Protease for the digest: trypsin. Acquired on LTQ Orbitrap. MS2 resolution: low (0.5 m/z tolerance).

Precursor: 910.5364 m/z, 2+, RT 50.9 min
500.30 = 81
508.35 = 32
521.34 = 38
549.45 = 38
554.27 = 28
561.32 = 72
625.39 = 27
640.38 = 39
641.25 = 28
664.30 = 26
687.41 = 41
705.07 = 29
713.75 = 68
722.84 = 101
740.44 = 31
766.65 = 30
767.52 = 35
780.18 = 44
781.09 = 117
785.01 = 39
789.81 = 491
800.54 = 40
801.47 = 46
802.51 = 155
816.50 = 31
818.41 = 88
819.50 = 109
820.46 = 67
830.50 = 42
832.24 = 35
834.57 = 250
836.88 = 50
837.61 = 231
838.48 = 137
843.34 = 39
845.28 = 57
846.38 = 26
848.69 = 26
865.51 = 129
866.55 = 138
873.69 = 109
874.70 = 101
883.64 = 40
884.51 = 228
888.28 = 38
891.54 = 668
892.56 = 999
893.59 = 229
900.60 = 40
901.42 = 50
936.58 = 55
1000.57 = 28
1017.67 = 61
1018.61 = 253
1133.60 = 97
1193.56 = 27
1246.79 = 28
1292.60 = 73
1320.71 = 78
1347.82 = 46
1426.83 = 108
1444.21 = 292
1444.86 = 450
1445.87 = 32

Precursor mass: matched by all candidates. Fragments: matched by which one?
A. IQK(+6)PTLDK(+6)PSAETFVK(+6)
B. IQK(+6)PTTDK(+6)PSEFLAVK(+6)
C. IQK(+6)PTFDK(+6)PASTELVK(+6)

IQK(+6)PTLDK(+6)PSAETFVK(+6), option A. Matched b and y fragment ions: 16 for A, 7 for B and 9 for C.

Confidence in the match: 99%
Peak labels: 500.30 is y4 | 687.41 is b6 | 722.84 is y13++ | 781.09 is y14-H2O++ | 789.81 is y14++ | 802.51 is b7 | 834.57 is b15++ | 866.55 is y8-H2O | 884.51 is y8 | 936.58 is b8 | 1000.57 is y9-H2O | 1018.61 is y9 | 1133.60 is y10 | 1246.79 is y11 | 1320.71 is b12 | 1347.82 is y12 | 1426.83 is y13-H2O | 1444.86 is y13 | 1445.87 is y13 iso1